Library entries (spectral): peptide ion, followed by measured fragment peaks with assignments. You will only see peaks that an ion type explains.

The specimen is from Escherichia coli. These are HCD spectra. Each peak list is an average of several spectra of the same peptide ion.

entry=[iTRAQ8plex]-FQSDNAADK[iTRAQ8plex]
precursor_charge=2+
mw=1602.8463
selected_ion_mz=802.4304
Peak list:
(305.211,844) = tag ion
(424.284,267) = a1
(451.319,1000) = y1
(452.275,584) = b1
(566.342,229) = y2
(580.340,388) = b2
(637.383,252) = y3
(782.399,345) = b4
(793.920,192) = precursor-NH3^2
(822.462,188) = y5
(896.428,318) = b5
(939.471,61) = a6
(967.476,223) = b6
(1038.511,78) = b7
(1039.508,87) = b7+i
(1135.538,85) = b8-H2O
(1153.542,451) = b8
Reliability: confident

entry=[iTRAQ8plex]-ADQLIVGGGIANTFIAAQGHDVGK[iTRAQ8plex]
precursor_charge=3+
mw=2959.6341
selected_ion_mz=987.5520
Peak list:
(101.072,174) = Imm-Q
(110.072,866) = Imm-H
(305.214,527) = tag ion
(376.251,312) = b1
(451.320,1000) = y1
(491.279,690) = b2
(508.344,354) = y2
(558.327,234) = y8^2
(607.414,259) = y3
(619.330,319) = b3
(704.429,147) = y4-H2O
(722.442,277) = y4
(732.422,713) = b4
(845.506,716) = b5
(916.532,330) = y6
(917.522,198) = y6+i
(944.573,529) = b6
(1115.630,512) = b9
(1186.657,398) = y9
(1228.727,274) = b10
(1299.756,344) = b11
(1496.872,165) = b13-H2O
Reliability: confident

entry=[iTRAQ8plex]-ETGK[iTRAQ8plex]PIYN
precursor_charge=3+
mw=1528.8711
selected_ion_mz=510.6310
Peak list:
(102.056,146) = Imm-E
(133.062,326) = y1
(136.077,1000) = Imm-Y
(279.100,102) = y2-NH3
(296.127,210) = y2
(305.211,268) = tag ion
(434.256,167) = b1
(503.811,72) = b4-H2O^2
(512.816,603) = b4^2
(591.377,54) = int. TGK[iTRAQ8plex]
(592.321,58) = b3
(617.885,84) = b6^2
Reliability: confident

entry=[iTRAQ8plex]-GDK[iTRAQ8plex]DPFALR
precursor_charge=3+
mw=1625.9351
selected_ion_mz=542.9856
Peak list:
(158.093,77) = y1-NH3
(175.120,436) = y1
(217.134,72) = int. PF-CO
(245.129,69) = int. PF
(271.177,48) = y2-NH3
(288.203,31) = y2
(305.210,72) = tag ion
(316.166,111) = int. PFA
(342.215,32) = y3-NH3
(359.241,38) = y3
(362.232,68) = b1
(477.258,172) = b2
(512.797,522) = b4^2
(548.333,33) = int. DK[iTRAQ8plex]
(575.849,37) = y7^2
(586.337,63) = y5-NH3
(603.363,1000) = y5
(634.857,49) = b6^2
(661.872,130) = b7-NH3^2
(670.376,36) = b7^2
(1322.732,31) = b7-NH3
Reliability: confident

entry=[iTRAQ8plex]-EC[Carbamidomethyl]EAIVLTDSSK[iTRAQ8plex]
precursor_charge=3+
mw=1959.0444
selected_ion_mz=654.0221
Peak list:
(102.056,123) = Imm-E
(305.211,166) = tag ion
(434.255,249) = b1
(451.318,333) = y1
(538.351,209) = y2
(625.383,309) = y3
(723.329,409) = b3
(740.410,220) = y4
(766.372,99) = a4
(794.367,1000) = b4
(841.459,278) = y5
(879.456,97) = a5
(907.452,722) = b5
(954.544,114) = y6
(1006.520,317) = b6
Reliability: confident

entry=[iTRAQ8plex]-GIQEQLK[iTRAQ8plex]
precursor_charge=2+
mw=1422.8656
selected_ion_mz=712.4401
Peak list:
(101.072,148) = Imm-Q
(305.212,329) = tag ion
(362.234,1000) = b1
(447.325,400) = a2
(451.319,636) = y1
(475.320,633) = b2
(564.404,195) = y2
(575.385,77) = a3
(603.381,425) = b3
(675.436,83) = y3-NH3
(692.464,98) = y3
(703.935,99) = precursor-NH3^2
(704.429,124) = a4
(732.423,352) = b4
(821.505,111) = y4
(832.486,98) = a5
(860.482,469) = b5
(932.544,74) = y5-NH3
(949.565,147) = y5
(973.567,274) = b6
(1062.650,69) = y6
Reliability: confident